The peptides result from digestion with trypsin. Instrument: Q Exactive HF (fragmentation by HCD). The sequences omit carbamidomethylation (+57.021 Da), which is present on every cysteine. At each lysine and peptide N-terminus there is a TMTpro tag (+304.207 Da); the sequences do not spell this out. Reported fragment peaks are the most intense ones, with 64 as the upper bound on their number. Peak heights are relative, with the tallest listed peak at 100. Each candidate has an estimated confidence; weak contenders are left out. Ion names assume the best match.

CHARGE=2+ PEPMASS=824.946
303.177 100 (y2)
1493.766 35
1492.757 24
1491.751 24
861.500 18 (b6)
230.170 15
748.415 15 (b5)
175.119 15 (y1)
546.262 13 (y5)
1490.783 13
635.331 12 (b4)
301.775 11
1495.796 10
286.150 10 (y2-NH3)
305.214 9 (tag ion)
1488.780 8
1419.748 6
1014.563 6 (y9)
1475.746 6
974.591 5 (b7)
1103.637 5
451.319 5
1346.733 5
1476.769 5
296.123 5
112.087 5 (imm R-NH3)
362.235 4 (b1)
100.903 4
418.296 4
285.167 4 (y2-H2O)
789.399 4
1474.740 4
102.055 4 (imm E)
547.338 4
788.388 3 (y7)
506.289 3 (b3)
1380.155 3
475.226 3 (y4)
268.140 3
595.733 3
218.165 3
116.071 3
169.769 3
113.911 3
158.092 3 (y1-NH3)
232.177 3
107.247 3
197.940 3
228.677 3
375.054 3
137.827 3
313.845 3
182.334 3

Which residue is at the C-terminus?
Arginine, i.e. R.

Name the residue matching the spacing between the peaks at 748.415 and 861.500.
The separation is 113.085, consistent with leucine or isoleucine (L/I) at residue mass 113.084.

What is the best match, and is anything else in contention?
1) GGSELLIEAGDQR - 99%